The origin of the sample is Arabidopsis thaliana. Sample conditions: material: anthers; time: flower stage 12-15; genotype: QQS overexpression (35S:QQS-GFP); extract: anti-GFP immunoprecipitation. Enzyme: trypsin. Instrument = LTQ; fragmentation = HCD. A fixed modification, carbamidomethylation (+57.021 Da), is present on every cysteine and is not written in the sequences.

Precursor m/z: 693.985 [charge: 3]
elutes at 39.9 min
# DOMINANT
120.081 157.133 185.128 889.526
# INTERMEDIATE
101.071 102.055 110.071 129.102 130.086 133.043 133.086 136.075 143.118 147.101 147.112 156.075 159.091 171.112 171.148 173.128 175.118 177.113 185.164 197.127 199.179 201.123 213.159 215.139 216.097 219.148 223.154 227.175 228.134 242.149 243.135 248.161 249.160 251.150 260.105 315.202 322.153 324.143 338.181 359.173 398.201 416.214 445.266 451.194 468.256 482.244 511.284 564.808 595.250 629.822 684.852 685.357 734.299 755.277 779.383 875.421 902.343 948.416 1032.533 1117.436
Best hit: ALLEWHNVSQFCGSCGSK - very likely
Cleavages seen: 8 of 17 | Stretches of unproven order: A1-L2, L3-W5, H6-V8, S9-Q10, G13-S14, C15-S17
Marked peaks: 101.071 Imm-Q | 102.055 Imm-E | 110.071 Imm-H | 120.081 Imm-F | 129.102 y1-H2O | 130.086 y1-NH3 | 133.043 Imm-C(cam) | 147.112 y1 | 157.133 a2 | 159.091 Imm-W | 185.128 b2 | 451.194 y4 | 595.250 y6 | 734.299 y13++ | 755.277 y7 | 902.343 y8 | 948.416 y16++ | 1032.533 b9-H2O | 1117.436 y10